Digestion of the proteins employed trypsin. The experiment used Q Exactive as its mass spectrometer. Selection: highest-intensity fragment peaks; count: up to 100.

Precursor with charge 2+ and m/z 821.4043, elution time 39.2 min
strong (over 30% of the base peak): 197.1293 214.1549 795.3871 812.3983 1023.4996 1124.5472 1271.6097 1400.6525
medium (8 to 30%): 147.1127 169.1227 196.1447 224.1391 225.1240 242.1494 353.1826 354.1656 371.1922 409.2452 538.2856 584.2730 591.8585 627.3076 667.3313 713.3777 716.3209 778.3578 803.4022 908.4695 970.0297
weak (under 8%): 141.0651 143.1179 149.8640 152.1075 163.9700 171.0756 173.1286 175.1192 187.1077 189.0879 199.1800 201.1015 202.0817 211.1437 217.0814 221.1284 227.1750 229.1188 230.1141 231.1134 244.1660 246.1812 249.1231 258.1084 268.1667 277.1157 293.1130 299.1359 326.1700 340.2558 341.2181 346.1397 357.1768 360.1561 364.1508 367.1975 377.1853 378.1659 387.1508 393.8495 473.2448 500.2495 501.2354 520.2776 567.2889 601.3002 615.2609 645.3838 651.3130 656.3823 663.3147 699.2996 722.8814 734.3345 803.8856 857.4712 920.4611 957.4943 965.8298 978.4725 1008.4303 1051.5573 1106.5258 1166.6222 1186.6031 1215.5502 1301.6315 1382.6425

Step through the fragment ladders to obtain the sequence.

Precursor m/z 821.4043 at 2+ works out to 1640.794 Da neutral mass.

For the y series, read from the C-terminus and start from water plus a proton (19.018):
y1 147.1127: +128.0949 = K
y2 246.1812: +99.0685 = V
y3 409.2452: +163.0640 = Y
y4 538.2856: +129.0404 = E
y5 667.3313: +129.0457 = E
y6 795.3871: +128.0558 = Q
y7 908.4695: +113.0824 = L/I
y8 1023.4996: +115.0301 = D
y9 1124.5472: +101.0476 = T
y10 1271.6097: +147.0625 = F
y11 1400.6525: +129.0428 = E
MH+ - last y ion: 241.15 = a gap that may be L/I + Q (this step gives no order)

b ladder, starting at 1.007 for a proton, read from the N-terminus:
b2 242.1494: +241.1421 = a gap that may be L/I + Q (this step gives no order)
b3 371.1922: +129.0428 = E
b? 734.3345: +363.1423 = a gap, left open

Together the steps give {241.1421}EFTDLQEEYVK, with each open stretch written as its mass. L is written for L/I.

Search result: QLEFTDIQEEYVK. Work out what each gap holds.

QL weighs 241.143, for the gap of 241.1421.
The whole peptide comes to 1640.793 Da, against 1640.794 measured.

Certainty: 0.99
Annotation:
147.11	y1
189.09	internal-TD-CO
214.15	a2
217.08	internal-TD
221.13	internal-FT-CO
224.14	b2-H2O
225.12	b2-NH3
229.12	internal-DI
230.11	internal-QE-CO
231.11	internal-FT-H2O
242.15	b2
246.18	y2
249.12	internal-FT
258.11	internal-QE
277.12	internal-EF
293.11	internal-EY
346.14	internal-FTD-H2O
353.18	b3-H2O
354.17	b3-NH3
357.18	internal-DIQ
360.16	internal-EFT-H2O
364.15	internal-FTD
371.19	b3
378.17	internal-EFT
387.15	internal-QEE
409.25	y3
500.25	b4-H2O
501.24	b4-NH3
520.28	y4-H2O
538.29	y4
601.30	b5-H2O
627.31	y10-H2O²⁺
667.33	y5
716.32	b6-H2O
734.33	b6
778.36	y6-NH3
795.39	y6
812.40	p-H2O²⁺
908.47	y7
1023.50	y8
1106.53	y9-H2O
1124.55	y9
1215.55	b10-H2O
1271.61	y10
1382.64	y11-H2O
1400.65	y11